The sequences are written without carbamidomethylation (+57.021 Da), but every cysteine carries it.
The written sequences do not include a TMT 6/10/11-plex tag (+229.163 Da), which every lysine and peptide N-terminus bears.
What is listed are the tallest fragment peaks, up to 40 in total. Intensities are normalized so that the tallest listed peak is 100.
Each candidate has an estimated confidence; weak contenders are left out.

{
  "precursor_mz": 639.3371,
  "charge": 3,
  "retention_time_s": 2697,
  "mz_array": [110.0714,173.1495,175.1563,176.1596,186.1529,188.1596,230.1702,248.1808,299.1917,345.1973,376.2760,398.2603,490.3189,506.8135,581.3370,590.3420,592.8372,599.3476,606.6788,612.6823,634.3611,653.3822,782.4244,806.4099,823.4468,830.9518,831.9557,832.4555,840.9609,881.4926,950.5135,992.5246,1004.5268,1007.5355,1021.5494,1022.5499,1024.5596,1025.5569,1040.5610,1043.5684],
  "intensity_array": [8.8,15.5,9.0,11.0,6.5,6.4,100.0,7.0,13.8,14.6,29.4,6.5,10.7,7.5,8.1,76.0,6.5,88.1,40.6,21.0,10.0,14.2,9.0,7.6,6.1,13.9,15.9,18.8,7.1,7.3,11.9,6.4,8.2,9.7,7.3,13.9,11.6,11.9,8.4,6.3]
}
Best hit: DINKT(+79.97)GDEEK
Confidence in the match: fairly high, 90%
Runners-up: none in contention
PTMs: phosphorylation on T5
Chemical formula: C70[13C]12H138N16[15N]3O30P
Explained intensity: 31%
Observed mass: 1914.989 Da
Annotation:
376.2760	y1
634.3611	y3
806.4099	y5
345.1973	b1
506.8135	b5-H3PO4 2+
592.8372	b7-H3PO4 2+
606.6788	precursor-H3PO4 3+
230.1702	intact tag

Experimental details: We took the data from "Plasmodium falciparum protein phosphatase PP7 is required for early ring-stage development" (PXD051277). The sample material stems from Plasmodium falciparum 3D7. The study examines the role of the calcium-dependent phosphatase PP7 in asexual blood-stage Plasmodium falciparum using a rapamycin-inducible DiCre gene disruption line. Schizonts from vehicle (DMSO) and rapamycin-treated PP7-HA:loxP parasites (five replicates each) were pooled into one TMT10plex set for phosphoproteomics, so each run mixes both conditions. Recorded for this sample: strain: 3D7 DiCre PP7-HA:loxP; material: schizonts (saponin-lysed parasite pellet); medium: RPMI 1640 with Albumax II in human erythrocytes; extract: SMOAC phosphopeptide enrichment, basic reversed-phase fractionation; tmt channels: vehicle (DMSO) vs rapamycin-induced PP7 disruption, 5 each; fraction: fraction 4. enzyme=trypsin. Recorded with HCD fragmentation (instrument: Orbitrap Eclipse).